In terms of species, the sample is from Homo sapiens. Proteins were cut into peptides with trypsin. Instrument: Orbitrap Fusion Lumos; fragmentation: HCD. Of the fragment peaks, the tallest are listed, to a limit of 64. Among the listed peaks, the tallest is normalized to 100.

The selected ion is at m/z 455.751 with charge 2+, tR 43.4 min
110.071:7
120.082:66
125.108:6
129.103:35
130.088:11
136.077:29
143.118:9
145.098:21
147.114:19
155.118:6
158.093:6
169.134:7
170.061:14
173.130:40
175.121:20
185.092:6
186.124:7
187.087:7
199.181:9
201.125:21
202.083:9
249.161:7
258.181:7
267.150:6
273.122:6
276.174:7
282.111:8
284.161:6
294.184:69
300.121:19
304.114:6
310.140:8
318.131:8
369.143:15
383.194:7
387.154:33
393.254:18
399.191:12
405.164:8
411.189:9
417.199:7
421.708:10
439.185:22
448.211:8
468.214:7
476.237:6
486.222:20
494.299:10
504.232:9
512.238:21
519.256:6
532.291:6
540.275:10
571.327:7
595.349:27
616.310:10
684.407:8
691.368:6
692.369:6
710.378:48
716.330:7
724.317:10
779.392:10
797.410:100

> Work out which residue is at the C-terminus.
Lysine, written K.

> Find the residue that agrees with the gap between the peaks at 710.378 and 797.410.
Gap 87.032: serine (S), residue mass 87.032.

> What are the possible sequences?
1. ISSELFSK - highly likely

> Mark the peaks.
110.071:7 n/a
120.082:66 imm F
125.108:6 n/a
129.103:35 y1-H2O
130.088:11 y1-NH3
136.077:29 n/a
143.118:9 n/a
145.098:21 n/a
147.114:19 y1
155.118:6 n/a
158.093:6 n/a
169.134:7 n/a
170.061:14 n/a
173.130:40 a2
175.121:20 n/a
185.092:6 n/a
186.124:7 n/a
187.087:7 n/a
199.181:9 n/a
201.125:21 b2
202.083:9 n/a
249.161:7 n/a
258.181:7 n/a
267.150:6 n/a
273.122:6 n/a
276.174:7 n/a
282.111:8 n/a
284.161:6 n/a
294.184:69 n/a
300.121:19 n/a
304.114:6 internal SSE
310.140:8 n/a
318.131:8 n/a
369.143:15 n/a
383.194:7 n/a
387.154:33 n/a
393.254:18 n/a
399.191:12 b4-H2O
405.164:8 n/a
411.189:9 n/a
417.199:7 b4
421.708:10 n/a
439.185:22 n/a
448.211:8 n/a
468.214:7 n/a
476.237:6 n/a
486.222:20 n/a
494.299:10 y4
504.232:9 n/a
512.238:21 n/a
519.256:6 n/a
532.291:6 n/a
540.275:10 n/a
571.327:7 n/a
595.349:27 n/a
616.310:10 n/a
684.407:8 n/a
691.368:6 n/a
692.369:6 y6-H2O
710.378:48 y6
716.330:7 n/a
724.317:10 n/a
779.392:10 y7-H2O
797.410:100 y7

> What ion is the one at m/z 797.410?
Peak m/z 797.410 -> y7: the last 7 residues (SSELFSK), charge 1+.